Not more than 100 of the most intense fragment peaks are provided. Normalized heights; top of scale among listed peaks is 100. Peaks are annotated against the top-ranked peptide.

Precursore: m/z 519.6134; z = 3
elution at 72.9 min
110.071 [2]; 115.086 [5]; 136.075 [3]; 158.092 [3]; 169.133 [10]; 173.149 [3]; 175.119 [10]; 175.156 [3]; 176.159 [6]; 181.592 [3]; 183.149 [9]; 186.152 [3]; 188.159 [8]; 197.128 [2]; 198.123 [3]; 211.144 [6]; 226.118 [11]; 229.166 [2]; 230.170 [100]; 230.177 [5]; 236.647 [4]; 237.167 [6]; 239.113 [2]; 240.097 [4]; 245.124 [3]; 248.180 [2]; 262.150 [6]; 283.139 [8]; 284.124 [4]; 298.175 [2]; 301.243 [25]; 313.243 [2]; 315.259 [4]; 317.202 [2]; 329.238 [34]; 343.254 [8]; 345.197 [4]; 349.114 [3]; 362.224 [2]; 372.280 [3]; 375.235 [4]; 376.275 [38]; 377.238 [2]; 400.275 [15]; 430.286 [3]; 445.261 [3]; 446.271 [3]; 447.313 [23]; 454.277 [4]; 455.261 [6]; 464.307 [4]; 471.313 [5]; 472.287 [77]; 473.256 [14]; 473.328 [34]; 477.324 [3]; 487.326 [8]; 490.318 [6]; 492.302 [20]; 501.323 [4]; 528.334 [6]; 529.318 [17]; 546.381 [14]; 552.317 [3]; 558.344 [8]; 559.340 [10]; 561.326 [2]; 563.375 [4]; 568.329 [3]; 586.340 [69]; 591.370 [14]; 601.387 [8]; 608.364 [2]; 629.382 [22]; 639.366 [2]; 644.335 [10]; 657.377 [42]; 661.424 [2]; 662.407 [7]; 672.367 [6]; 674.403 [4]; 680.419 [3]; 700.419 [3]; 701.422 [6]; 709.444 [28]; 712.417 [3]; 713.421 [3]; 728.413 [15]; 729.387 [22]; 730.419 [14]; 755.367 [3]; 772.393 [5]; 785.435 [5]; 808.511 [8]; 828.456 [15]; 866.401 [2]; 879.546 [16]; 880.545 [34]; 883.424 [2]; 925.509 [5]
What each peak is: 175.119 [y1], 262.150 [y2], 375.235 [y3], 472.287 [y4], 236.647 [y4(2+)], 644.335 [y6], 772.393 [y7], 329.238 [b1], 400.275 [b2], 529.318 [b3], 586.340 [b4], 657.377 [b5], 785.435 [b6], 158.092 [y1-NH3], 245.124 [y2-NH3], 454.277 [y4-H2O], 455.261 [y4-NH3], 755.367 [y7-NH3], 883.424 [y8-NH3], 568.329 [b4-H2O], 639.366 [b5-H2O], 301.243 [a1], 372.280 [a2], 501.323 [a3], 558.344 [a4], 629.382 [a5], 298.175 [internal PLS], 230.170 [tag ion]
Peptide candidates:
  (+229.16)-VAEGAQQGDPLSR	99%
Molecular formula: C62[13C]4H110N19[15N]O23
Precursor error: +1.7 ppm
Cleavages seen: 11 of 12
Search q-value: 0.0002
Precursor neutral mass: 1555.818 Da
Order not shown by the fragments: G8-D9

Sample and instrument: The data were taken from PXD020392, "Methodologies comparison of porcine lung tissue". Sample organism: Sus scrofa domesticus. Recorded for this sample: material: lung tissue; tmt mix: control and hydrogen sulfide inhalation lung samples; fraction: fraction 4. Proteolysis: trypsin. Recorded with HCD fragmentation (instrument: Orbitrap Fusion Lumos).